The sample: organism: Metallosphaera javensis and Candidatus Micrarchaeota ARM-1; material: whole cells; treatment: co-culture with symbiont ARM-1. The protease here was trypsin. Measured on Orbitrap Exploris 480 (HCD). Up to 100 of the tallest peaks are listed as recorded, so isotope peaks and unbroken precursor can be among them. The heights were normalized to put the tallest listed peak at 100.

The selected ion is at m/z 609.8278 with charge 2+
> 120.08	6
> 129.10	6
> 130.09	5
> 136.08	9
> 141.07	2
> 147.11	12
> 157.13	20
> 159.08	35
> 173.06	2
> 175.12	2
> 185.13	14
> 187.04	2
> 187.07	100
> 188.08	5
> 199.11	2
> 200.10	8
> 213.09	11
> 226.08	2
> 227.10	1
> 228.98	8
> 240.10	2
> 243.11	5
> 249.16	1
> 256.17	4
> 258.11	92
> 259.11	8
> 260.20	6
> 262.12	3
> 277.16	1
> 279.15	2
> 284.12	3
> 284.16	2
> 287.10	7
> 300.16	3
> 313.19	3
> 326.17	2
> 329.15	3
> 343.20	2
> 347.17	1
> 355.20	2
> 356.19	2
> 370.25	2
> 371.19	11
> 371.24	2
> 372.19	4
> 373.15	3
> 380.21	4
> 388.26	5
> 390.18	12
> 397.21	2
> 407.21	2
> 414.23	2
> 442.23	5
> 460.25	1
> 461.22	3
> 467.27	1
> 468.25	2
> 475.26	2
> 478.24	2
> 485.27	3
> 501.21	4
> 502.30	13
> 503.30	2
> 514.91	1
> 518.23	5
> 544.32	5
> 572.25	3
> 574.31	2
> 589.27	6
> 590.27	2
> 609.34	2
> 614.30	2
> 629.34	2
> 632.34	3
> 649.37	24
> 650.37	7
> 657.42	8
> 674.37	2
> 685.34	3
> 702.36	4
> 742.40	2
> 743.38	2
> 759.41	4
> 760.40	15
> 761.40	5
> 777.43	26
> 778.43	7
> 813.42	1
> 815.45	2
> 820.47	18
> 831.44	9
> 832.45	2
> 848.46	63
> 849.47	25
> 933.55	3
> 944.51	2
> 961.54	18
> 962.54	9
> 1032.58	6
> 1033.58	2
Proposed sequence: DAALAQFNQIK
Reliability: confident, 99%
Runners-up: none
Molecular formula: C54H87N15O17
Calculated mass: 1217.6404 Da
Precursor mass error: +0.5 ppm
Matched intensity: 77%
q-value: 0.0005
Order not fixed by the main ion series: D1-A2
Fragment matches: [(187.07, "b2"), (258.11, "b3"), (848.46, "y7"), (159.08, "a2"), (777.43, "y6"), (849.47, "y7 isotope"), (649.37, "y5"), (157.13, "internal-AL-CO"), (961.54, "y8"), (760.40, "y6-NH3"), (185.13, "internal-AL"), (502.30, "y4"), (147.11, "y1"), (390.18, "internal-QFN"), (962.54, "y8 isotope"), (831.44, "y7-NH3"), (200.10, "internal-AQ"), (259.11, "b3 isotope"), (650.37, "y5 isotope"), (778.43, "y6 isotope"), (1032.58, "y9"), (260.20, "y2"), (129.10, "y1-H2O"), (120.08, "imm. F"), (243.11, "internal-NQ"), (130.09, "y1-NH3"), (188.08, "b2 isotope"), (518.23, "internal-QFNQ"), (388.26, "y3"), (442.23, "b5"), (761.40, "y6-NH3 isotope"), (256.17, "internal-AAL"), (313.19, "internal-LAQ"), (485.27, "y4-NH3"), (632.34, "y5-NH3"), (262.12, "internal-FN"), (461.22, "internal-AQFN"), (356.19, "internal-NQI"), (1033.58, "y9 isotope"), (944.51, "y8-NH3"), (370.25, "y3-H2O"), (414.23, "a5"), (832.45, "y7-NH3 isotope"), (240.10, "b3-H2O"), (503.30, "y4 isotope"), (347.17, "internal-AQF")]